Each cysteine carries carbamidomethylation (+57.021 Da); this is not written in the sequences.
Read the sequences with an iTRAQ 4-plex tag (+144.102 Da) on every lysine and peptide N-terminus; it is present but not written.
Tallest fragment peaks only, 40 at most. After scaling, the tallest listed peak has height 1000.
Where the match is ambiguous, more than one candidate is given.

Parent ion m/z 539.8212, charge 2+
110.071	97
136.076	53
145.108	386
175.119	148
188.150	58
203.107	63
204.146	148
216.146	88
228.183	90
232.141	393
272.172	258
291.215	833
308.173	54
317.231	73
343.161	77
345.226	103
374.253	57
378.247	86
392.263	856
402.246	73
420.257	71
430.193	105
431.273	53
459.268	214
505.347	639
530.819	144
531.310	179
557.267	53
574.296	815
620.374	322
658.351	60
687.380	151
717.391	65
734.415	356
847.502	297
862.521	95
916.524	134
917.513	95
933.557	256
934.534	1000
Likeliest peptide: SLNDITK 99%
Modifications: only the fixed ones
Theoretical neutral mass: 1077.6274 Da
Precursor mass error: +0.5 ppm
Explained intensity: 68%
Bonds covered: 6 of 6
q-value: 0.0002
Protein: ATP synthase peripheral stalk subunit OSCP, mitochondrial (Atp5po, Q9DB20)
Species: Mus musculus
Stretches of unproven order: none
Fragment ions: 392.263 = y2, 291.215 = y1, 574.296 = b4, 505.347 = y3, 232.141 = b1, 145.108 = whole tag, 734.415 = y5, 620.374 = y4, 847.502 = y6, 459.268 = b3, 531.310 = parent-NH3++, 687.380 = b5, 204.146 = a1, 530.819 = parent-H2O++, 345.226 = b2, 343.161 = int LND, 317.231 = a2, 717.391 = y5-NH3, 374.253 = y2-H2O, 431.273 = a3, 557.267 = b4-NH3

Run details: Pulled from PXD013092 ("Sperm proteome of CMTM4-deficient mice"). Taxonomy: Mus musculus. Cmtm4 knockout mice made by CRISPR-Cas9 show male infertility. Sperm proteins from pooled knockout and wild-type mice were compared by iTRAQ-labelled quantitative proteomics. Sample conditions: material: sperm; itraq mix: Cmtm4 knockout and wild type. Proteins were digested with trypsin. Run on Q Exactive.